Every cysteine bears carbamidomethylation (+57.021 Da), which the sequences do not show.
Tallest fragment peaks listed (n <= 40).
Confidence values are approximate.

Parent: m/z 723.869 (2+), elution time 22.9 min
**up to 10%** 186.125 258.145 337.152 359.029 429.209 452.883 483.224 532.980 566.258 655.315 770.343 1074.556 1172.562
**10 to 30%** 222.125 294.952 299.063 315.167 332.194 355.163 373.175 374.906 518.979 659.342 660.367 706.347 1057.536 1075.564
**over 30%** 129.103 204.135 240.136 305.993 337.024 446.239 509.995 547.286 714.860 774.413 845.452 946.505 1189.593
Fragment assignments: 204.135 (y_2); 332.194 (y_3); 446.239 (y_4); 547.286 (y_5); 660.367 (y_6); 774.413 (y_7); 845.452 (y_8); 946.505 (y_9); 1074.556 (y_10); 1189.593 (y_11); 659.342 (y_12 2+); 258.145 (b_2); 373.175 (b_3); 129.103 (y_1-H2O); 186.125 (y_2-H2O); 315.167 (y_3-NH3); 429.209 (y_4-NH3); 1057.536 (y_10-NH3); 1172.562 (y_11-NH3); 240.136 (b_2-H2O); 355.163 (b_3-H2O); 483.224 (b_4-H2O); 655.315 (b_6-H2O); 770.343 (b_7-NH3); 714.860 (prec-H2O 2+)
Best hit: EKDQTANLTNQGK
Reliability: 99%
Close rivals: -
Modified residues: none; Matched intensity: 69%; From protein: Solute carrier organic anion transporter family member 1B1 (SLCO1B1, Q9Y6L6); Residues: 304-316; Protein's organism: Homo sapiens

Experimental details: The sample originates from Homo sapiens. Fragmentation used: HCD.